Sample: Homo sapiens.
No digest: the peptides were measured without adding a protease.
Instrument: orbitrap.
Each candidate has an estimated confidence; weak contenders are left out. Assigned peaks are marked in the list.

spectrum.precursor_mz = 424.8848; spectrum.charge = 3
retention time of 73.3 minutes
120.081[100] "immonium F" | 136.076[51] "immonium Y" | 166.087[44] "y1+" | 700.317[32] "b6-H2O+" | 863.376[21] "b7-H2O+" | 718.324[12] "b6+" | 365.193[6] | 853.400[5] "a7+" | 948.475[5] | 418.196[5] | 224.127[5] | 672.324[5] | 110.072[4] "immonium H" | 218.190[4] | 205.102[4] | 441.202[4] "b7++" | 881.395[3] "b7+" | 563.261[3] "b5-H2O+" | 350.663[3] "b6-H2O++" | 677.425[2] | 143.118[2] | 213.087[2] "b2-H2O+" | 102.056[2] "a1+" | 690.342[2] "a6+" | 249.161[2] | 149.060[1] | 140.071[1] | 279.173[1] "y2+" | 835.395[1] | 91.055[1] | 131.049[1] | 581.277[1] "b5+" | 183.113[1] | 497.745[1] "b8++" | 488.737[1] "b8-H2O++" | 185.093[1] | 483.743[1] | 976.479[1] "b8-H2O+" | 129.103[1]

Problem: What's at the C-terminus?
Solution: Phenylalanine (F)

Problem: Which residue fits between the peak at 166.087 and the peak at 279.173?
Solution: The spacing of 113.086 matches leucine or isoleucine (L/I), whose residue mass is 113.084.

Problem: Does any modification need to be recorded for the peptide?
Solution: None to report.

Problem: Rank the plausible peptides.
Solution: {"ETVNHHYLLF": "98%"}